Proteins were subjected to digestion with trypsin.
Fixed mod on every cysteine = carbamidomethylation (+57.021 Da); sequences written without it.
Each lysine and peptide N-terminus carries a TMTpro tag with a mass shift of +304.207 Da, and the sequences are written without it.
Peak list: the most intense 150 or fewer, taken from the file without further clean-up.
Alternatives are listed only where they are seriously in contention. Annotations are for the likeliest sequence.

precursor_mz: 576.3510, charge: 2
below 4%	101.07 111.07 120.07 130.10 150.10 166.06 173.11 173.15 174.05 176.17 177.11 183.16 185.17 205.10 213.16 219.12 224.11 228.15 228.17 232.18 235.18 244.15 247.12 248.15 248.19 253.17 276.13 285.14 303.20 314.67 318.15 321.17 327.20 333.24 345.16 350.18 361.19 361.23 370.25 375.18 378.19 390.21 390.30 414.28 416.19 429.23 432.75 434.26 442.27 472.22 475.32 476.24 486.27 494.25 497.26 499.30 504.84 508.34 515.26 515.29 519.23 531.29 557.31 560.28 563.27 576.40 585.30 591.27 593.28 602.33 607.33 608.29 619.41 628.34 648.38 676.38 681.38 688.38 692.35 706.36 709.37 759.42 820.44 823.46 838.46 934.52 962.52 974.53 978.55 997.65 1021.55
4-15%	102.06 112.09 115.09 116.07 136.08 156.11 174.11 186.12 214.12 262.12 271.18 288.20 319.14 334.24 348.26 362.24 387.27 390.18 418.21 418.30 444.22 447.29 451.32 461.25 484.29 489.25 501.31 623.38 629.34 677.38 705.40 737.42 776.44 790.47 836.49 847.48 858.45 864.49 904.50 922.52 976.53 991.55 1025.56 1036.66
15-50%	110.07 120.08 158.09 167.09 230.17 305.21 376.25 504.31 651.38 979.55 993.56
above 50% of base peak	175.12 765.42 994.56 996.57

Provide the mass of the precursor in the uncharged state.
(m/z − 1.00728) × 2 = 1150.687 Da.

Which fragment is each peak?
175.12 [y1 +R], 288.20 [y2 +L], 387.27 [y3 +V], 501.31 [y4 +N], 648.38 [y5 +F], 705.40 [y6 +G], 776.44 [y7 +A], 376.25 [b1 +A], 447.29 [b2 +A], 504.31 [b3 +G], 651.38 [b4 +F], 765.42 [b5 +N], 864.49 [b6 +V], 158.09 [y1-NH3], 271.18 [y2-NH3], 370.25 [y3-NH3], 484.29 [y4-NH3], 688.38 [y6-NH3], 759.42 [y7-NH3], 348.26 [a1], 623.38 [a4], 737.42 [a5], 836.49 [a6], 276.13 [internal AGF], 319.14 [internal GFN], 327.20 [internal NVL], 361.19 [internal FNV], 390.18 [internal AGFN], 418.21 [internal GFNV], 112.09 [R-NH3 immonium], 120.08 [F immonium], 305.21 [tag ion]

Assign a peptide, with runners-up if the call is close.
AAGFNVLR [high, 90%]

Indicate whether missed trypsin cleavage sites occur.
There are none.

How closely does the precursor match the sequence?
theoretical_mz=576.3464; error=+7.9 ppm.

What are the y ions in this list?
y1, y2, y3, y4, y5, y6 and y7.

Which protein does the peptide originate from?
Heat shock 70 kDa protein 14 (HSPA14, Q0VDF9), residues 161 to 168.